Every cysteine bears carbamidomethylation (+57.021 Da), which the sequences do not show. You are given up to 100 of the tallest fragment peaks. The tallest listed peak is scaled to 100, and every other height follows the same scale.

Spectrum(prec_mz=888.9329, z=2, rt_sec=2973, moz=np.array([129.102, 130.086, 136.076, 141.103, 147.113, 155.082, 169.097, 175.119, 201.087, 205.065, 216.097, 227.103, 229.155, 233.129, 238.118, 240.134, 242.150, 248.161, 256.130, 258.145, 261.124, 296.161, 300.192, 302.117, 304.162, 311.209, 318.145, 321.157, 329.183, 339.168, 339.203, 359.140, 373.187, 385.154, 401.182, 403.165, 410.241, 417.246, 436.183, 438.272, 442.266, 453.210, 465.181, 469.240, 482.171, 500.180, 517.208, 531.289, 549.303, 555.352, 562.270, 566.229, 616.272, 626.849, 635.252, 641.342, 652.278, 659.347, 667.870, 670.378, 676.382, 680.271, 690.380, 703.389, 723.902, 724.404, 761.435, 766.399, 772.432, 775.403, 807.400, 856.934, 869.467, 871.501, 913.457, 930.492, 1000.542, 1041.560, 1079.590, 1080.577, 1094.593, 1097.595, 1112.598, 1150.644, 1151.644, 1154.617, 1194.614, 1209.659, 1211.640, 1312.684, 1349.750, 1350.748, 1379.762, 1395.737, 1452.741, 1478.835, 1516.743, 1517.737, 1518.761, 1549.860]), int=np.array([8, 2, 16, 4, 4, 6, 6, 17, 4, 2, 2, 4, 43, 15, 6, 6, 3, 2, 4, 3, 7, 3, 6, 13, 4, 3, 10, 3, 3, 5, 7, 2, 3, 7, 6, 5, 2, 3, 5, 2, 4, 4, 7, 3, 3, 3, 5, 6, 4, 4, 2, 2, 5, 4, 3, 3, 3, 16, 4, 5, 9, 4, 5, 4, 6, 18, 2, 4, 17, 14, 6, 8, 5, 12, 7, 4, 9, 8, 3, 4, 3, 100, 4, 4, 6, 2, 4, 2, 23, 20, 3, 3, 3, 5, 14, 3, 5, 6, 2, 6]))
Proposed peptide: YPGM[+15.9949]TNPEVIQNLER (99%)
Molecular formula: C76H121N21O26S
Theoretical neutral mass: 1775.8512 Da
Intensity explained: 58%
Protein: Tyrosine-protein kinase Lck (LCK, P06239)
Matched peaks: [(136.076, "Y immonium"), (155.082, "internal PG"), (175.119, "y1"), (205.065, "internal GM[+15.9949]"), (216.097, "internal TN"), (227.103, "internal PE"), (233.129, "a2"), (242.150, "internal IQ"), (261.124, "b2"), (302.117, "internal PGM[+15.9949]"), (304.162, "y2"), (318.145, "b3"), (401.182, "b4-CH4SO"), (403.165, "internal PGM[+15.9949]T"), (417.246, "y3"), (465.181, "b4"), (517.208, "internal PGM[+15.9949]TN"), (531.289, "y4"), (549.303, "y9^2"), (566.229, "b5"), (616.272, "b6-CH4SO"), (641.342, "y5-H2O"), (652.278, "a6"), (659.347, "y5"), (680.271, "b6"), (772.432, "y6"), (775.403, "y14-CH4SO^2"), (807.400, "y14^2"), (856.934, "p-CH4SO^2"), (871.501, "y7"), (1000.542, "y8"), (1079.590, "y9-H2O"), (1080.577, "y9-NH3"), (1097.595, "y9"), (1194.614, "y10-NH3"), (1211.640, "y10"), (1312.684, "y11"), (1452.741, "y13-CH4SO"), (1516.743, "y13"), (1517.737, "y13 13C")]

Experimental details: Source species: Homo sapiens. Sample details: clinical group: histologically normal; time: adult; material: CD4+ T cells; extract: basic reversed-phase peptide fractionation; method: basic reversed-phase fractionation, LTQ Orbitrap Elite; fraction: 04. Fragmentation by HCD.